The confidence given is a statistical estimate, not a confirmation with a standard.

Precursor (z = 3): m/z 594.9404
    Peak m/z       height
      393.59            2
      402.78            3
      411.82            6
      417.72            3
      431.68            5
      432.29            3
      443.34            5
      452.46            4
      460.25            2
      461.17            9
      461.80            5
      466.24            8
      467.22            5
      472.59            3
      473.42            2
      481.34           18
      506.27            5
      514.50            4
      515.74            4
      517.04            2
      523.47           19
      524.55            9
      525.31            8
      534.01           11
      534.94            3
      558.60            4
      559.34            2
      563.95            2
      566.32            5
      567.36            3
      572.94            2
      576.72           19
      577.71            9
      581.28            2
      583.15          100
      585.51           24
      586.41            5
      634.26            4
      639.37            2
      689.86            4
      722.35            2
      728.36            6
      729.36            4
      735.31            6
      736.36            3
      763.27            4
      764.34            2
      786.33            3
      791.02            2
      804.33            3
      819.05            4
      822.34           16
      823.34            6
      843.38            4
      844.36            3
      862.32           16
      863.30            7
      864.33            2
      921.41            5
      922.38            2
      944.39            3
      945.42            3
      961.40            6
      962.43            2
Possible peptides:
1. DSADKDMVVSTQTEEK - confident, 99%
Mods: none | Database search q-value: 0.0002 | From protein: Uncharacterized protein (CHLRE_07g352850v5, A8IUC3) | Organism: Chlamydomonas reinhardtii | Residues the ladder does not order: D1-D6, S10-T11, T13-K16
Fragment matches:
431.68 b8^2
461.17 y8^2
481.34 b9^2
506.27 y4
576.72 y10^2
634.26 y5
763.27 b7
764.34 b7 isotope
804.33 y7-H2O
822.34 y7
823.34 y7 isotope
862.32 b8
863.30 b8 isotope
921.41 y8
922.38 y8 isotope
961.40 b9
962.43 b9 isotope

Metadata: Sample from Chlamydomonas reinhardtii. Conditions of this sample: run type: fraction series; strain: UTEX 2337 (cell wall-less); material: whole cells; extract: nuclear extract (CelLytic PN kit); method: size exclusion fractionation (BioSep-SEC-s4000), Orbitrap Fusion; fraction: 14. Peptides were generated by digestion with trypsin. Fragments were measured at unit resolution, so match them within 0.5 m/z.